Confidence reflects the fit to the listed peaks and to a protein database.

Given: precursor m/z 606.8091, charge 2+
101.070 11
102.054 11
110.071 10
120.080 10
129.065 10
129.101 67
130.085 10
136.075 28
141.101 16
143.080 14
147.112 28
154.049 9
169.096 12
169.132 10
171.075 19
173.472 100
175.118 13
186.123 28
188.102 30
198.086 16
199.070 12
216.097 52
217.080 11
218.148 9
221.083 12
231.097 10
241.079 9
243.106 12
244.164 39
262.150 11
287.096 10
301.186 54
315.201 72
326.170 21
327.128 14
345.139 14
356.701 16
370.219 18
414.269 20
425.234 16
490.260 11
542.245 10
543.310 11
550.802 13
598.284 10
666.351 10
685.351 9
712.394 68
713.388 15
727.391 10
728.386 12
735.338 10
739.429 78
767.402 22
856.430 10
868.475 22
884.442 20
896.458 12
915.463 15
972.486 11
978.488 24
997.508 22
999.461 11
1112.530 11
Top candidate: NTEEPVEVPAK (firm, 99%)
Mods: none
Chemical formula: C52H85N13O20
Intensity explained: 42%
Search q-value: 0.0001
Taxon: Labeo rohita
Precursor neutral mass: 1211.604 Da
Peak identities:
ion	m/z
imm E	102.05
y1-H2O	129.10
y1-NH3	130.09
y1	147.11
a2	188.10
b2-H2O	198.09
b2-NH3	199.07
b2	216.10
y2	218.15
y3	315.20
int. EPV	326.17
b3-H2O	327.13
b3	345.14
y7 2+	370.22
y4	414.27
int. PVEV	425.23
y9-H2O 2+	490.26
y5	543.31
y7	739.43
y8	868.48
y9	997.51

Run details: Species of origin: Labeo rohita. Sample conditions: material: intestine tissue; treatment: vehicle (PBS injection); time: 48 hours post infection. Digestion: trypsin. Recorded with HCD fragmentation (instrument: Orbitrap Fusion).